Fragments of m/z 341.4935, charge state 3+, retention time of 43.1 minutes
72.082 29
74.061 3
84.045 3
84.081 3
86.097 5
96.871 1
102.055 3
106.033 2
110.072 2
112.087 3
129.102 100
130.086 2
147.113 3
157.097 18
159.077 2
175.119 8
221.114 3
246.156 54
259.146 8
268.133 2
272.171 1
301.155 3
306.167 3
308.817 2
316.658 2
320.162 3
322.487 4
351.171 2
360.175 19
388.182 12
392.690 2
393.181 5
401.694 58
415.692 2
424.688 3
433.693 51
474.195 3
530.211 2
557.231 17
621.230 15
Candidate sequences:
1) GVM(+15.99)SDRDAR	0.98
Mods: oxidation on M3; Chemical formula: C38H67N15O16S; Mass error: -2.4 ppm; Matched intensity: 78%; Cleavages seen: 7 of 8; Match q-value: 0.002
What each peak is:
a2: 129.102
y7-CH4SO²⁺: 401.694
y2: 246.156
y7²⁺: 433.693
immonium V: 72.082
y6²⁺: 360.175
b2: 157.097
y1: 175.119
y4²⁺: 259.146
y8³⁺: 322.487
p-CH4SO³⁺: 320.162
SDRD internal: 474.195
immonium R-NH3: 112.087
y6-H2O²⁺: 351.171
y5²⁺: 316.658

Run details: Conditions of this sample: organism: Synechococcus; treatment: cyanophage infection. Cleaved with trypsin. MS2 spectra: HCD, acquired on Q Exactive.